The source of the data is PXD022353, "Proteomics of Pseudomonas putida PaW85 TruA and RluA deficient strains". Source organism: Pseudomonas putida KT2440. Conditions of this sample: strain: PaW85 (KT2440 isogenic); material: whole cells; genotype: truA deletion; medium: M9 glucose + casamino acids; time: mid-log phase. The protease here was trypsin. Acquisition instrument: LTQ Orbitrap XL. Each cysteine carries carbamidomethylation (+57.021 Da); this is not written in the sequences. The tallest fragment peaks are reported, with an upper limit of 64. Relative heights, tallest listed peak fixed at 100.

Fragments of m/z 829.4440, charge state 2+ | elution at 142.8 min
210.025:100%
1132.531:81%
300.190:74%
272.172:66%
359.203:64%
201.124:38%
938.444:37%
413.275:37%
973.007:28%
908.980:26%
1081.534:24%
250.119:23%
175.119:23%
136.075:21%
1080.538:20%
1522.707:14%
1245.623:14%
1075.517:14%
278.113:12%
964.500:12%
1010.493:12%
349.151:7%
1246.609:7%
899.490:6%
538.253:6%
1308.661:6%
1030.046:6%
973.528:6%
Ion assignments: 175.12 y1 +R, 938.44 y9, 1075.52 y10 +H, 538.25 y10²⁺, 1132.53 y11 +G, 1245.62 y12 +I, 201.12 b2 +SI, 300.19 b3 +V, 413.28 b4 +L, 136.08 imm(Y)
Best hit: SIVLIGHGSGAYWAAR, 90%
Calculated mass: 1656.8736 Da; Precursor error: -0.1 ppm; Backbone bonds with an ion: 7 of 15; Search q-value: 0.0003; Protein: Hydrolase or acyltransferase (PP_0408, Q88QT0); Species: Pseudomonas putida; Neutral mass: 1656.873 Da